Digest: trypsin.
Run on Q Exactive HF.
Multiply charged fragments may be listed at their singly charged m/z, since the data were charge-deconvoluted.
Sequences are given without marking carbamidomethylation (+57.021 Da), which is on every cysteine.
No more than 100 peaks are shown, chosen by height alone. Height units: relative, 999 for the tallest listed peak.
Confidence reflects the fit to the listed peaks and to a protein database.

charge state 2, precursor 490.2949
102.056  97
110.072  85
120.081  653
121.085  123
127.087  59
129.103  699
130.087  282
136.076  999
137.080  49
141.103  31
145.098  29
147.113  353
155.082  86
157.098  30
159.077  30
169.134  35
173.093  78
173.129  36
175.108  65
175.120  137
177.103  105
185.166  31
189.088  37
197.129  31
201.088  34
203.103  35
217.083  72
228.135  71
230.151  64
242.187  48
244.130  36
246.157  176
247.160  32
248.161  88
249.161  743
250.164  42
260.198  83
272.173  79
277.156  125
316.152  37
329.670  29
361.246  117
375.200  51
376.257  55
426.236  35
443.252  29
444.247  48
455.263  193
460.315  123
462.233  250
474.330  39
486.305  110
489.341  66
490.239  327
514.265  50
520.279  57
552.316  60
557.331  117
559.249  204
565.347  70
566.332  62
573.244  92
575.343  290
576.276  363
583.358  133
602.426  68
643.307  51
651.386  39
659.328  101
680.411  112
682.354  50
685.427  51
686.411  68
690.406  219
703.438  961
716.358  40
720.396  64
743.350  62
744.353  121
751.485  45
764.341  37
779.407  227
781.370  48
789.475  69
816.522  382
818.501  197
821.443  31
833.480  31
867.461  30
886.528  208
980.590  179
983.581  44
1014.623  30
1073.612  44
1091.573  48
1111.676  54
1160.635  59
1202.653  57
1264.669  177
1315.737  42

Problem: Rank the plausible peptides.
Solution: YLKDVTLK
Chance of being right: 99%

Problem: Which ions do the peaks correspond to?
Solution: y1+ 147.113; y2+ 260.198; y3+ 361.246; y4+ 460.315; y5+ 575.343; y6+ 703.438; y7+ 816.522; b2+ 277.156; b4+ 520.279; b6+ 720.396; b7+ 833.480; y1-H2O+ 129.103; y1-NH3+ 130.087; y2-H2O+ 242.187; y5-H2O+ 557.331; y6-H2O+ 685.427; y6-NH3+ 686.411; a2+ 249.161; internal DVT 316.152; internal KDVT 444.247; immonium Y 136.076; immonium Y isotope 137.080; a2+ isotope 250.164